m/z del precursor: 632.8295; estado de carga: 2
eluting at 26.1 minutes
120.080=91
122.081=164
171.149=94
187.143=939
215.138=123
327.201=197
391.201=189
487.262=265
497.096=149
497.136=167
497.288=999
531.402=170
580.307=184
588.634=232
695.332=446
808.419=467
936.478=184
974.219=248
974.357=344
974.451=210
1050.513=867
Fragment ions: a2 at 187.143, b2 at 215.138, y4 at 580.307, y5 at 695.332, y6 at 808.419, y7 at 936.478, y8 at 1050.513
Best match: TINQIDEYIR
Confidence: confident
Runners-up: none
Chemical formula: C55H89N15O19
Monoisotopic mass: 1263.6459 Da
Matched intensity: 48%
Backbone bonds with an ion: 5 of 9
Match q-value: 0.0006
Taxon: Spironucleus salmonicida
Measured neutral mass: 1263.644 Da
Order taken from the database: T1-I2, E7-R10

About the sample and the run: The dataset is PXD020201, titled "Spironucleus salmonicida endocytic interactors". Sample source (organism): Spironucleus salmonicida. Conditions of this sample: extract: native anti-HA co-immunoprecipitation eluate. Proteins were proteolysed with trypsin. Instrument = Orbitrap Fusion Lumos.